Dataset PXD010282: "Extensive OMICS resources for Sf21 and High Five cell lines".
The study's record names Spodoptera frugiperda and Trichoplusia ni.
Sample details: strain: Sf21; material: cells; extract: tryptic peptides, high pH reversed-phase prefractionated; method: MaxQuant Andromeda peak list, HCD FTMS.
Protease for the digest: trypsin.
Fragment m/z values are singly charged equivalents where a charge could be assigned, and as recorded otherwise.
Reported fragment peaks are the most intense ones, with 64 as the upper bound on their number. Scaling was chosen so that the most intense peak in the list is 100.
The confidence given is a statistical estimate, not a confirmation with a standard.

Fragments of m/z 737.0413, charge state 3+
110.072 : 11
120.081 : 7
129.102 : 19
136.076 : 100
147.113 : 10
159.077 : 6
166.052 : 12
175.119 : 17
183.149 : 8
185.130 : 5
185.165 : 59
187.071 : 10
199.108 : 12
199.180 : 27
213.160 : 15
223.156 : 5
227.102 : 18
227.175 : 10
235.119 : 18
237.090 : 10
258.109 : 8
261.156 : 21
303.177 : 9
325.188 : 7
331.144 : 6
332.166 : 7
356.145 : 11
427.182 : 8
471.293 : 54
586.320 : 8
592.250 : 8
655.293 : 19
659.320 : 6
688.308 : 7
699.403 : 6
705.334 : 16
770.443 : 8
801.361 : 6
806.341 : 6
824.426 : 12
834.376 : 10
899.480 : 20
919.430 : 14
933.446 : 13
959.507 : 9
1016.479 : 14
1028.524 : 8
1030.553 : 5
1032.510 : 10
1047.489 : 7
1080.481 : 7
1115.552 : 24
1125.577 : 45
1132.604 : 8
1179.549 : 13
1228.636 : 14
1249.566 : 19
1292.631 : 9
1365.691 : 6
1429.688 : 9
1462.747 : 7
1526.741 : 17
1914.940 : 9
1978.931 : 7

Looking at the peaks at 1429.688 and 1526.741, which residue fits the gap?
Gap of 97.053 observed, consistent with residue mass 97.053 for proline (P).

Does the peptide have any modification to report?
Yes, the peptide is modified: oxidation on M11 and carbamidomethylation on C15.

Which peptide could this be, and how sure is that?
VIQEVNPHIVM[Oxidation]VELC[Carbamidomethyl]EQR
Probability: 99%

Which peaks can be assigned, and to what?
{"imm. H": 110.072, "y1": 175.119, "a2": 185.165, "b2": 213.160, "y2": 303.177, "y4": 592.250, "y5-NH3": 688.308, "y5": 705.334, "y6": 834.376, "b8-H2O": 899.480, "y7": 933.446, "y8-CH4SO": 1016.479, "y8": 1080.481, "y9-CH4SO": 1115.552, "y9": 1179.549, "y10-CH4SO": 1228.636, "y10": 1292.631, "y11-CH4SO": 1365.691, "y11": 1429.688, "y12-CH4SO": 1462.747, "y12": 1526.741, "y16-H2O": 1978.931}

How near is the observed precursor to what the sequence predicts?
Computed m/z 737.0416, giving -0.5 ppm error.

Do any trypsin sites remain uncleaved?
It has none.

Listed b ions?
b2.